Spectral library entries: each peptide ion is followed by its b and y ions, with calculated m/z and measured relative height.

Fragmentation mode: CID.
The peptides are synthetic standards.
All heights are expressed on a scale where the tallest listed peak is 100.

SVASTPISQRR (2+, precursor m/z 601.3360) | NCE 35
-----
175.12   19.4% y_1
187.11   36.1% b_2
258.14   36.1% b_3
330.20   2.8% y_5++
331.22   5.6% y_2
345.18   8.3% b_4
378.73   75.0% y_6++
429.25   33.3% y_7++
446.22   16.7% b_5
459.28   8.3% y_3
472.77   41.7% y_8++
508.29   100.0% y_9++
543.28   2.8% b_6
546.31   22.2% y_4
557.82   16.7% y_10++
656.36   2.8% b_7
659.39   5.6% y_5
756.45   72.2% y_6
857.50   8.3% y_7
944.53   11.1% y_8
1015.56   11.1% y_9
1027.55   63.9% b_10
-----

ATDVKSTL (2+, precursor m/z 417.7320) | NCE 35
-----
132.10   5.0% y_1
173.09   32.0% b_2
233.15   3.0% y_2
288.12   8.0% b_3
320.18   4.0% y_3
331.69   3.0% y_6++
352.18   9.0% b_7++
382.21   13.0% y_7++
387.19   14.0% b_4
448.28   19.0% y_4
515.28   2.0% b_5
547.34   17.0% y_5
602.31   2.0% b_6
662.37   100.0% y_6
703.36   17.0% b_7
763.42   3.0% y_7
-----

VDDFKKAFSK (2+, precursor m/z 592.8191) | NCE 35
-----
215.10   5.0% b_2
234.14   7.0% y_2
330.13   18.0% b_3
354.72   3.0% y_6++
381.21   7.0% y_3
428.26   33.0% y_7++
452.25   16.0% y_4
476.25   2.0% b_8++
477.20   25.0% b_4
485.77   100.0% y_8++
519.77   7.0% b_9++
543.28   31.0% y_9++
580.35   28.0% y_5
605.29   2.0% b_5
708.44   19.0% y_6
733.39   9.0% b_6
804.43   6.0% b_7
855.51   15.0% y_7
951.49   13.0% b_8
970.54   9.0% y_8
1038.53   12.0% b_9
1085.56   2.0% y_9
-----

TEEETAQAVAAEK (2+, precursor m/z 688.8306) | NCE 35
-----
231.10   22.0% b_2
276.16   12.0% y_2
347.19   30.0% y_3
360.14   19.0% b_3
418.23   100.0% y_4
444.74   2.0% y_9++
489.18   22.0% b_4
517.30   36.0% y_5
573.79   25.0% y_11++
588.34   77.0% y_6
590.23   18.0% b_5
638.31   2.0% y_12++
661.27   26.0% b_6
716.39   64.0% y_7
787.43   67.0% y_8
789.33   15.0% b_7
860.36   17.0% b_8
888.48   68.0% y_9
959.43   45.0% b_9
1017.52   40.0% y_10
1030.47   22.0% b_10
1101.51   12.0% b_11
1146.56   69.0% y_11
1230.55   15.0% b_12
-----

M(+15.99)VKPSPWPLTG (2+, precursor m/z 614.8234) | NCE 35
-----
247.11   3.0% b_2
375.21   5.0% b_3
387.22   39.0% y_4
470.24   24.0% b_8++
526.78   26.0% b_9++
559.29   7.0% b_5
573.30   2.0% y_5
577.31   100.0% b_10++
670.36   4.0% y_6
842.42   78.0% b_7
854.44   11.0% y_8
982.54   4.0% y_9
1052.56   10.0% b_9
-----

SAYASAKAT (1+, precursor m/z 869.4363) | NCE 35
-----
319.20   4.0% y_3
322.14   1.0% b_3
390.23   2.0% y_4
393.18   3.0% b_4
477.27   3.0% y_5
480.21   4.0% b_5
548.30   3.0% y_6
551.25   17.0% b_6
679.34   13.0% b_7
711.37   5.0% y_7
750.38   100.0% b_8
-----

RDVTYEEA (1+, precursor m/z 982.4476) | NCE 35
-----
371.20   2.0% b_3
472.25   2.0% b_4
635.31   14.0% b_5
711.32   2.0% y_6
764.36   98.0% b_6
893.40   100.0% b_7
-----

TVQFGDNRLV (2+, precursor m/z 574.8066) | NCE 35
-----
201.12   8.2% b_2
231.17   8.2% y_2
329.18   20.4% b_3
387.27   10.2% y_3
410.72   6.1% y_7++
459.73   24.5% b_8++
474.75   36.7% y_8++
476.25   34.7% b_4
501.31   46.9% y_4
516.27   100.0% b_9++
524.28   30.6% y_9++
533.27   14.3% b_5
616.34   8.2% y_5
648.30   12.2% b_6
673.36   55.1% y_6
762.34   6.1% b_7
820.43   65.3% y_7
918.44   18.4% b_8
948.49   8.2% y_8
1031.53   6.1% b_9
-----

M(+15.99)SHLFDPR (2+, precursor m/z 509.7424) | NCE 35
-----
175.12   4.0% y_1
272.17   88.0% y_2
392.71   2.0% y_6++
485.22   1.0% b_4
747.31   100.0% b_6
-----

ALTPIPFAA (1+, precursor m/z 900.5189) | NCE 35
-----
383.23   2.0% b_4
405.21   83.0% y_4
496.31   13.0% b_5
518.30   2.0% y_5
593.37   4.0% b_6
615.35   100.0% y_6
716.40   25.0% y_7
740.43   23.0% b_7
811.47   57.0% b_8
829.48   11.0% y_8
-----

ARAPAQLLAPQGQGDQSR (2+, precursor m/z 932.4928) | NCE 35
-----
299.18   2.5% b_3
390.21   49.4% y_3
467.27   3.7% b_5
486.73   2.5% y_9++
495.30   2.5% b_10++
505.24   2.5% y_4
522.25   2.5% y_10++
559.33   2.5% b_11++
562.26   6.2% y_5
578.79   2.5% y_11++
595.33   6.2% b_6
635.33   4.9% y_12++
651.87   1.2% b_13++
680.38   6.2% b_14++
690.32   2.5% y_6
708.42   9.9% b_7
734.88   1.2% y_14++
737.89   3.7% b_15++
747.34   8.6% y_7
783.41   2.5% y_15++
801.92   4.9% b_16++
818.92   2.5% y_16++
821.50   21.0% b_8
845.44   2.5% b_17++
875.40   9.9% y_8
892.54   56.8% b_9
896.97   8.6% y_17++
972.45   51.9% y_9
989.59   2.5% b_10
1043.49   28.4% y_10
1117.65   9.9% b_11
1156.57   18.5% y_11
1174.67   4.9% b_12
1269.65   13.6% y_12
1302.73   7.4% b_13
1359.75   13.6% b_14
1397.71   2.5% y_13
1474.78   100.0% b_15
1565.80   11.1% y_15
1602.83   2.5% b_16
1636.84   12.3% y_16
1689.87   13.6% b_17
-----